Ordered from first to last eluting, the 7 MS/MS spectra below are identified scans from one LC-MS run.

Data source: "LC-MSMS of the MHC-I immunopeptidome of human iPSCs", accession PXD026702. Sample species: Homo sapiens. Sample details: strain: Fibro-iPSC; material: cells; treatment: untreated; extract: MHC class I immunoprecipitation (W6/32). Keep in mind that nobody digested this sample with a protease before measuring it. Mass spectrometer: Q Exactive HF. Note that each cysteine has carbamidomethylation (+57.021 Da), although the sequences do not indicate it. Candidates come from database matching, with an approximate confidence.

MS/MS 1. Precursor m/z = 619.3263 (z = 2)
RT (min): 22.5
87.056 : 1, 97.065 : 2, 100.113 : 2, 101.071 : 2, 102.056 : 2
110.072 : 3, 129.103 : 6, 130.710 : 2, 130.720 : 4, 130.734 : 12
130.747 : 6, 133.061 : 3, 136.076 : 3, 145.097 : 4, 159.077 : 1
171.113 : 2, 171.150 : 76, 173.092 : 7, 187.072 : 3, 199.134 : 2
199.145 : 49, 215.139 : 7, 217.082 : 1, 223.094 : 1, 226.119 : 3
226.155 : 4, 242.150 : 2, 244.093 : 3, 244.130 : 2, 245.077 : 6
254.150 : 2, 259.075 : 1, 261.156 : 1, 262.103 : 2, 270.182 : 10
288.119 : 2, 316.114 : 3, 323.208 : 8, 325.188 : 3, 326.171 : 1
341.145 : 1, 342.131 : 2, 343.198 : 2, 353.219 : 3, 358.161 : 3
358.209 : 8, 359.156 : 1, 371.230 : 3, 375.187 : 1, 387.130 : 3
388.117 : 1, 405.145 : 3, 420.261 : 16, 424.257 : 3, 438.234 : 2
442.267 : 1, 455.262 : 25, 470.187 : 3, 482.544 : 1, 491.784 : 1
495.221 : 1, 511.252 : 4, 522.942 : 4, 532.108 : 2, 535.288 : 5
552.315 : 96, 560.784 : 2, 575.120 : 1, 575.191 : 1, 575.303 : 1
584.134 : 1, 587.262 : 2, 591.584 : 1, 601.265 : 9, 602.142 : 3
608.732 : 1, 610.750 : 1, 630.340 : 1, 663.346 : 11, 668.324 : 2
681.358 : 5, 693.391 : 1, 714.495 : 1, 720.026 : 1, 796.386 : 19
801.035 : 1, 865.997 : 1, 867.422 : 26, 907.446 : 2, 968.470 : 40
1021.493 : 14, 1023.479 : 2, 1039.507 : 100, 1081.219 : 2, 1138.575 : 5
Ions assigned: 133.061 [y1 +N]; 261.156 [y2 +K]; 358.209 [y3 +P]; 455.262 [y4 +P]; 552.315 [y5 +P]; 681.358 [y6 +E]; 796.386 [y7 +D]; 867.422 [y8 +A]; 968.470 [y9 +T]; 1039.507 [y10 +A]; 1138.575 [y11 +V]; 199.145 [b2 +VV]; 270.182 [b3 +A]; 371.230 [b4 +T]; 442.267 [b5 +A]; 244.130 [y2-NH3]; 438.234 [y4-NH3]; 535.288 [y5-NH3]; 663.346 [y6-H2O]; 1021.493 [y10-H2O]; 511.252 [y10-H2O++]; 560.784 [y11-H2O++]; 353.219 [b4-H2O]; 424.257 [b5-H2O]; 668.324 [b7-H2O]; 171.150 [a2]; 145.097 [internal-AT-CO]; 159.077 [internal-AD-CO]; 171.113 [internal-VA]; 173.092 [internal-AT]; 187.072 [internal-AD]; 217.082 [internal-DE-CO]; 226.155 [internal-PK]; 245.077 [internal-DE]; 288.119 [internal-TAD]; 316.114 [internal-ADE]; 323.208 [internal-PPK]; 342.131 [internal-DEP]; 343.198 [internal-VATA]; 359.156 [internal-ATAD]; 420.261 [internal-PPPK]; 87.056 [imm. N]; 102.056 [imm. E]
Leading candidate: VVATADEPPPKN
How sure: 0.99
Elemental formula: C54H88N14O19
Matched intensity: 82%
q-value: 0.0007
Stretches of unproven order: none

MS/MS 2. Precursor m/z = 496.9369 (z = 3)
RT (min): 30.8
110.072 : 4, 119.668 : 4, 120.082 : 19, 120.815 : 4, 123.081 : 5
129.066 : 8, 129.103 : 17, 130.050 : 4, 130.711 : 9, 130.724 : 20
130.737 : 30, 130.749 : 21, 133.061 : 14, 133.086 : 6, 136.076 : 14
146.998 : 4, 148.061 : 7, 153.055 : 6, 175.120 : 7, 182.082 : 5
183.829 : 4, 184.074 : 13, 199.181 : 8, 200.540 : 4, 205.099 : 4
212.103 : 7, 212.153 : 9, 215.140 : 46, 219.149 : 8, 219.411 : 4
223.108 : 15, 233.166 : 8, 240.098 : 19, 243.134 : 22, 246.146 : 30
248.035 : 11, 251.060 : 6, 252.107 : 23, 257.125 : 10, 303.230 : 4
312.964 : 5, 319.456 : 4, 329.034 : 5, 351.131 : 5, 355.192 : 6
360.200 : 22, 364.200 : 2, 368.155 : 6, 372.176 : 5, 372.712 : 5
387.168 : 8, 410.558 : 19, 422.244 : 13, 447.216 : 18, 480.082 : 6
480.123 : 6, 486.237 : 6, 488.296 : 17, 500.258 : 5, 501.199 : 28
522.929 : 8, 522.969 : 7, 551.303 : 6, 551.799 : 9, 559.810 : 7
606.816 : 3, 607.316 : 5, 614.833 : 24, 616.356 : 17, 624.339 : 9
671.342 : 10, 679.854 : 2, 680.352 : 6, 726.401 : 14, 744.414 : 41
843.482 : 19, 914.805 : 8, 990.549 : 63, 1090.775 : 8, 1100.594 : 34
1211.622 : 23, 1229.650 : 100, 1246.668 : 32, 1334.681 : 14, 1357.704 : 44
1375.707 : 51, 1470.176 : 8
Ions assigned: 175.120 [y1 +R]; 360.200 [y3 +GQ]; 488.296 [y4 +K]; 616.356 [y5 +Q]; 744.414 [y6 +Q]; 372.712 [y6++]; 843.482 [y7 +V]; 422.244 [y7++]; 990.549 [y8 +F]; 559.810 [y9++ +Q]; 1246.668 [y10 +Q]; 1375.707 [y11 +E]; 243.134 [b2 +IE]; 364.200 [y6-NH3++]; 1229.650 [y10-NH3]; 1357.704 [y11-H2O]; 215.140 [a2]; 257.125 [internal-QQ]; 120.082 [imm. F]
Leading candidate: IEQQFVQQKGQR
How sure: 0.99
Elemental formula: C64H105N21O20
Matched intensity: 44%
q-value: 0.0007
Stretches of unproven order: G10-Q11

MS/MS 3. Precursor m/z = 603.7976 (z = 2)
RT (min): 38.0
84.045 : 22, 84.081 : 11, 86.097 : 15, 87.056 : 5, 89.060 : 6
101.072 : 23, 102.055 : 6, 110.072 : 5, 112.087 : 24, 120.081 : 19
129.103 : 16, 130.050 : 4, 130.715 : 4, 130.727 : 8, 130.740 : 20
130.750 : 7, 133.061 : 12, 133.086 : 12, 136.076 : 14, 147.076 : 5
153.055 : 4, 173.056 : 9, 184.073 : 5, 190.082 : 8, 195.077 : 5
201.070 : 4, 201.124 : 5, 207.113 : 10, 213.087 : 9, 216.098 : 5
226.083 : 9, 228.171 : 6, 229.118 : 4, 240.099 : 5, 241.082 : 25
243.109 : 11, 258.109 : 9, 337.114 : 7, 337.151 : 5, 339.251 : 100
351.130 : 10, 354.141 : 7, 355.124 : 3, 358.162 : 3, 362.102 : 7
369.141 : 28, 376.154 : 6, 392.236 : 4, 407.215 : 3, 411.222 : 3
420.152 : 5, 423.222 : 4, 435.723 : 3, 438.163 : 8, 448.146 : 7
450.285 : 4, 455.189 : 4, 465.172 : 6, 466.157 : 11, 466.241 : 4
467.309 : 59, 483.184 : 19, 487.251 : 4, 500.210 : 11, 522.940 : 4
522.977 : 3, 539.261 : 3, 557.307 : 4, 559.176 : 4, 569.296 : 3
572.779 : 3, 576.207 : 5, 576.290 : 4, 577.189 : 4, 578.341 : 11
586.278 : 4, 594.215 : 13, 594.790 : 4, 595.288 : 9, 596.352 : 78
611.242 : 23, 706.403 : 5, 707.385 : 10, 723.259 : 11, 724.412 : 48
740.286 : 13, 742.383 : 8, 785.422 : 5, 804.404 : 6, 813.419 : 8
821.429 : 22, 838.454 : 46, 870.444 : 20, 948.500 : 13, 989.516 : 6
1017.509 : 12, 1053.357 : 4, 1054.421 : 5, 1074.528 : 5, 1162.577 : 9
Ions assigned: 133.061 [y1 +N]; 190.082 [y2 +G]; 337.151 [y3 +F]; 557.307 [b5]; 742.383 [b7 +GQ]; 813.419 [b8 +A]; 407.215 [b8++]; 870.444 [b9 +G]; 435.723 [b9++]; 1017.509 [b10 +F]; 1074.528 [b11 +G]; 173.056 [y2-NH3]; 785.422 [a8]; 989.516 [a10]; 594.790 [p-H2O++]; 595.288 [p-NH3++]; 84.045 [imm. Q-NH3]; 86.097 [imm. L/I]; 87.056 [imm. N]; 101.072 [imm. Q]; 112.087 [imm. R-NH3]; 120.081 [imm. F]
Leading candidate: RAITDGQAGFGN
How sure: 0.90
Elemental formula: C50H79N17O18
Matched intensity: 20%
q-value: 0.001
Stretches of unproven order: R1-D5, G6-Q7

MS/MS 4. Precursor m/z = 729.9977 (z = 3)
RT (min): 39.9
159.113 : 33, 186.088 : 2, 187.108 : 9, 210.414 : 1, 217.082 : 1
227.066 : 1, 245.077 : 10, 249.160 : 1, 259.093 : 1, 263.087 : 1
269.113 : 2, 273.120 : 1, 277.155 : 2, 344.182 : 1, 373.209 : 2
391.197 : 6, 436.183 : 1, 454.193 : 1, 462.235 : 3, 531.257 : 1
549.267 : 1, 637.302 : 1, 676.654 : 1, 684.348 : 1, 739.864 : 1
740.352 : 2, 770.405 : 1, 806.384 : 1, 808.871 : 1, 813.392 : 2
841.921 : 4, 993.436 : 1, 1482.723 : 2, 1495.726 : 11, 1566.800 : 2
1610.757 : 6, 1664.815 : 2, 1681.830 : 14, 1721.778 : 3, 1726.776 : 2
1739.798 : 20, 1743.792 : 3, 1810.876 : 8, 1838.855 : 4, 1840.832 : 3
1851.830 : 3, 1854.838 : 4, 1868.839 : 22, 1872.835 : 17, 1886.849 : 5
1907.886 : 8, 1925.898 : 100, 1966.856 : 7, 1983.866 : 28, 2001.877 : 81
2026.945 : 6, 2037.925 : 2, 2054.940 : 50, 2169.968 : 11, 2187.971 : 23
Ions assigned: 263.087 [y2 +ED]; 1743.792 [y13]; 1872.835 [y14 +E]; 2001.877 [y15 +E]; 187.108 [b2 +SV]; 1566.800 [b12]; 1681.830 [b13 +D]; 1810.876 [b14 +E]; 1925.898 [b15 +D]; 2054.940 [b16 +E]; 245.077 [y2-H2O]; 1726.776 [y13-NH3]; 1854.838 [y14-H2O]; 1983.866 [y15-H2O]; 1664.815 [b13-NH3]; 1907.886 [b15-H2O]; 2037.925 [b16-NH3]; 159.113 [a2]; 2026.945 [a16]; 2187.971 [p]; 259.093 [internal-EE]
Leading candidate: SVEEQIKRNRYYDEDED
How sure: 0.99
Elemental formula: C91H138N26O37
Matched intensity: 74%
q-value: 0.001
Stretches of unproven order: S1-V2, Q5-Y12

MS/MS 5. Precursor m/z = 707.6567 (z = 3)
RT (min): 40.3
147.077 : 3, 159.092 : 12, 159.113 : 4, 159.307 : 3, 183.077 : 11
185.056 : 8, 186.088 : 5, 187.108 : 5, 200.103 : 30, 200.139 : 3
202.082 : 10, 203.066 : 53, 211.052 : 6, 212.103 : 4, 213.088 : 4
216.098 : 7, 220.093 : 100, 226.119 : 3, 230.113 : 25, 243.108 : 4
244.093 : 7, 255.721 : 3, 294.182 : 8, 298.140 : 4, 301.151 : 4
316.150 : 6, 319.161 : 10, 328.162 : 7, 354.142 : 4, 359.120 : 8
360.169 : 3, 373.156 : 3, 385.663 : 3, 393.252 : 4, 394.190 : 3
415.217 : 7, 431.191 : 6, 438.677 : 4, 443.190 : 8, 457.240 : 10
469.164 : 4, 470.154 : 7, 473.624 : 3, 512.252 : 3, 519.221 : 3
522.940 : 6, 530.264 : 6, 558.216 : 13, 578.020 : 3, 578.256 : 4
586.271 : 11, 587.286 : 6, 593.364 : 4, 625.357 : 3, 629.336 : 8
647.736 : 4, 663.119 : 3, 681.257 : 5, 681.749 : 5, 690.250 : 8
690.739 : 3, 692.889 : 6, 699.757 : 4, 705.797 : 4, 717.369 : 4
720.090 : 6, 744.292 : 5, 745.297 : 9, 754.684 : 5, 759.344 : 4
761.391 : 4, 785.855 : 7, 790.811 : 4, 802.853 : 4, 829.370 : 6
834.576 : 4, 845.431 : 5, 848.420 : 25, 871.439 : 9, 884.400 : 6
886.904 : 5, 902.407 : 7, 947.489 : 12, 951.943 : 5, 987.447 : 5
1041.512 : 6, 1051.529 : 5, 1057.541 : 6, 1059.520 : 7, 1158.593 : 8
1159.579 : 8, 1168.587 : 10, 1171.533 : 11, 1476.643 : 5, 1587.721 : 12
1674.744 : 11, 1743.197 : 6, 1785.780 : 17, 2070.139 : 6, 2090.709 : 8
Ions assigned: 220.093 [y2 +SN]; 319.161 [y3 +V]; 761.391 [y7]; 848.420 [y8 +S]; 947.489 [y9 +V]; 200.103 [b2 +AQ]; 328.162 [b3 +Q]; 443.190 [b4 +D]; 558.216 [b5 +D]; 744.292 [b6 +W]; 1587.721 [b15]; 1674.744 [b16 +S]; 202.082 [y2-H2O]; 203.066 [y2-NH3]; 301.151 [y3-H2O]; 587.286 [y6-H2O]; 1057.541 [y10-H2O]; 183.077 [b2-NH3]; 785.855 [b15-NH3++]; 829.370 [b16-NH3++]; 1785.780 [b17-NH3]; 159.113 [internal-VS-CO]; 186.088 [internal-GQ]; 187.108 [internal-VS]; 216.098 [internal-SQ]; 243.108 [internal-GGQ]; 244.093 [internal-QD]; 359.120 [internal-QDD]; 159.092 [imm. W]
Leading candidate: AQQDDWSTGGQVSRASQVSN
How sure: 0.99
Elemental formula: C85H133N29O35
Matched intensity: 51%
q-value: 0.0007
Stretches of unproven order: A1-Q2, S7-Q11, R14-A15, S19-N20

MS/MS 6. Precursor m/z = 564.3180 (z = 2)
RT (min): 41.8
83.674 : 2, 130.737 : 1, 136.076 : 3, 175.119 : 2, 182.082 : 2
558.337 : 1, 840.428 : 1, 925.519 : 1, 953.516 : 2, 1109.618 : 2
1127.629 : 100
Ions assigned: 175.119 [y1 +R]; 558.337 [y6]; 840.428 [b10]; 953.516 [b11 +L]; 925.519 [y10-H2O]; 1127.629 [p]
Leading candidate: [Acetyl]-AASAARGAAALR
How sure: 0.90
Elemental formula: C46H82N18O15
Matched intensity: 92%
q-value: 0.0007
Stretches of unproven order: A1-R6, G7-A10

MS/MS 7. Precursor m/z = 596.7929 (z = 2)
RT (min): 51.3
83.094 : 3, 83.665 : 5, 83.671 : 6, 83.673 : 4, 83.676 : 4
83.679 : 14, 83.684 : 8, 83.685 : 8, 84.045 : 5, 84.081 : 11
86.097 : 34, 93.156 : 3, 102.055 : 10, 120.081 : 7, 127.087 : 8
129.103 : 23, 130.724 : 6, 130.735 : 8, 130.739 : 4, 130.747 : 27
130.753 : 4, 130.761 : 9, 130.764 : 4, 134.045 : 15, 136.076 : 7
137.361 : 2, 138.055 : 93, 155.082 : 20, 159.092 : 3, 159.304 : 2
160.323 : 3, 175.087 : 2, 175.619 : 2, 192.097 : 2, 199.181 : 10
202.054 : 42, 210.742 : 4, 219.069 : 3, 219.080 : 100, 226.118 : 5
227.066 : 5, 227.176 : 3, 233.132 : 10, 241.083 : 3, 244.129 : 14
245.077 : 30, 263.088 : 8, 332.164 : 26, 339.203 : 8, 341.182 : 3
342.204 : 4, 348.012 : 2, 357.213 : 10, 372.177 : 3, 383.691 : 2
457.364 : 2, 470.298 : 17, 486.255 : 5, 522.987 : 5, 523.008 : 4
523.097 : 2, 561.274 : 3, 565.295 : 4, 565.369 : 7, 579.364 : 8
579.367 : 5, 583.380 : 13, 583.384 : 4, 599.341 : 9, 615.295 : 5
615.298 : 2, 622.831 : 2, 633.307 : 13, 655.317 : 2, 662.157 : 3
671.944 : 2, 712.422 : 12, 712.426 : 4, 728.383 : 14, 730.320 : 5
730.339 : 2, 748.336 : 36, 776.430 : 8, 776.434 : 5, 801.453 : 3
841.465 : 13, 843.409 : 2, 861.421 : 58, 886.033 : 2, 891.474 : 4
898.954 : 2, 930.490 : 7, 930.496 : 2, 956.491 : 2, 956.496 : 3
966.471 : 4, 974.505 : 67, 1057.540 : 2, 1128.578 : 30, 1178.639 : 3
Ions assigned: 134.045 [y1 +D]; 263.088 [y2 +E]; 633.307 [y5 +KLE]; 748.336 [y6 +D]; 861.421 [y7 +I]; 974.505 [y8 +I]; 561.274 [y9++ +M[Oxidation]]; 219.080 [b2 +AM[Oxidation]]; 332.164 [b3 +I]; 801.453 [b7]; 930.496 [b8 +E]; 245.077 [y2-H2O]; 615.298 [y5-H2O]; 730.320 [y6-H2O]; 843.409 [y7-H2O]; 956.491 [y8-H2O]; 1057.540 [y9-CH4SO]; 155.082 [b2-CH4SO]; 342.204 [internal-IID]; 357.213 [internal-IDK]; 372.177 [internal-LEE]; 470.298 [internal-IIDK]; 486.255 [internal-DKLE]; 84.045 [imm. E-H2O]; 84.081 [imm. K-NH3]; 86.097 [imm. L/I]; 102.055 [imm. E]
Leading candidate: AM[Oxidation]IIDKLEED
How sure: 0.99
Elemental formula: C50H85N11O20S
Matched intensity: 46%
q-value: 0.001
Stretches of unproven order: K6-L7